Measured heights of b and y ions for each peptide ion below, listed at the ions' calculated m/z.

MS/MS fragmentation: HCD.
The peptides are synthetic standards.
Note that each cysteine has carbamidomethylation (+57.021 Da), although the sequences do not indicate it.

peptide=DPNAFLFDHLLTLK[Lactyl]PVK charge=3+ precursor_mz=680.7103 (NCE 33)
[
pic 147.113 / 27.2 <y1>;
pic 213.087 / 22.9 <b2>;
pic 246.181 / 6.9 <y2>;
pic 327.130 / 31.2 <b3>;
pic 343.234 / 100.0 <y3>;
pic 398.167 / 28.3 <b4>;
pic 529.241 / 3.9 <b9^2+>;
pic 543.350 / 24.3 <y4>;
pic 545.235 / 9.2 <b5>;
pic 560.858 / 17.9 <y9^2+>;
pic 585.783 / 0.8 <b10^2+>;
pic 618.372 / 7.9 <y10^2+>;
pic 656.434 / 12.7 <y5>;
pic 658.320 / 6.2 <b6>;
pic 691.906 / 20.2 <y11^2+>;
pic 692.848 / 0.6 <b12^2+>;
pic 748.448 / 28.8 <y12^2+>;
pic 757.482 / 43.0 <y6>;
pic 805.388 / 4.7 <b7>;
pic 821.982 / 24.3 <y13^2+>;
pic 857.501 / 17.9 <y14^2+>;
pic 870.566 / 65.5 <y7>;
pic 914.522 / 15.4 <y15^2+>;
pic 920.415 / 2.4 <b8>;
pic 963.048 / 1.0 <y16^2+>;
pic 983.650 / 30.1 <y8>;
pic 1057.474 / 2.5 <b9>;
pic 1120.709 / 10.8 <y9>;
pic 1170.558 / 0.9 <b10>;
pic 1235.736 / 12.0 <y10>;
pic 1382.804 / 8.7 <y11>;
pic 1495.888 / 3.6 <y12>;
pic 1497.774 / 1.5 <b13>
]

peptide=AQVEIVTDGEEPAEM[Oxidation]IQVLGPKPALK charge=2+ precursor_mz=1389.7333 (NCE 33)
[
pic 147.113 / 9.6 <y1>;
pic 200.103 / 100.0 <b2>;
pic 299.171 / 56.6 <b3>;
pic 428.214 / 78.4 <b4>;
pic 428.287 / 52.1 <y4>;
pic 541.298 / 41.6 <b5>;
pic 640.366 / 21.3 <b6>;
pic 653.434 / 24.1 <y6>;
pic 710.456 / 64.7 <y7>;
pic 823.540 / 30.7 <y8>;
pic 922.608 / 15.2 <y9>;
pic 1050.667 / 14.4 <y10>;
pic 1171.548 / 9.6 <b11>;
pic 1607.919 / 20.8 <y15>
]

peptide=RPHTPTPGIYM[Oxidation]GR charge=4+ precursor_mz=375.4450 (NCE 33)
[
pic 175.119 / 100.0 <y1>;
pic 196.114 / 5.6 <b3^2+>;
pic 232.140 / 68.8 <y2>;
pic 246.638 / 17.1 <b4^2+>;
pic 254.161 / 98.1 <b2>;
pic 271.623 / 12.7 <y4^2+>;
pic 295.164 / 5.9 <b5^2+>;
pic 345.688 / 56.8 <b6^2+>;
pic 379.176 / 80.4 <y3>;
pic 391.220 / 23.4 <b3>;
pic 394.214 / 3.5 <b7^2+>;
pic 422.725 / 31.4 <b8^2+>;
pic 492.268 / 46.4 <b4>;
pic 542.239 / 70.1 <y4>;
pic 655.323 / 4.8 <y5>;
pic 690.368 / 87.8 <b6>;
pic 712.345 / 6.4 <y6>;
pic 844.442 / 67.5 <b8>
]